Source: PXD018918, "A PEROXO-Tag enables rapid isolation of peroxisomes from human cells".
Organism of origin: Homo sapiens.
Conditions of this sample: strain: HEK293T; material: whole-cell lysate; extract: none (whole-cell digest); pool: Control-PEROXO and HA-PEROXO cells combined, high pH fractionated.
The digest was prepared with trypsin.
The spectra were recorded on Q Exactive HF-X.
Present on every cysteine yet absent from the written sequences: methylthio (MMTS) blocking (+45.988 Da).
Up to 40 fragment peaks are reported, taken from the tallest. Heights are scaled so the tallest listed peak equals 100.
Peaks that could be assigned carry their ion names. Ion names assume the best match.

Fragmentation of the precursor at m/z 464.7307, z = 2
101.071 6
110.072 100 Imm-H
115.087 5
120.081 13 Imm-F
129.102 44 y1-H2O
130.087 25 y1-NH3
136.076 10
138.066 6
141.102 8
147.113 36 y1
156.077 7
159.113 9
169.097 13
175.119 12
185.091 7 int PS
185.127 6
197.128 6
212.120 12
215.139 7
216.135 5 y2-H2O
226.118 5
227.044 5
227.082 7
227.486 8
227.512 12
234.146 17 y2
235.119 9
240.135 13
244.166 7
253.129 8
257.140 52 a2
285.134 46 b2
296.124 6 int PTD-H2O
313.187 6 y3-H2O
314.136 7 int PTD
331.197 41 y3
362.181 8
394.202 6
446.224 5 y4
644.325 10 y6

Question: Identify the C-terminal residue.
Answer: K (lysine).

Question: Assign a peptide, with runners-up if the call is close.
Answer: HFPTDPSK, secure, 99%

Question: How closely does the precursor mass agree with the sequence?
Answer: The m/z calculates to 464.7298, so the error is +2.0 ppm.

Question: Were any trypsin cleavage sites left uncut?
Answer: None.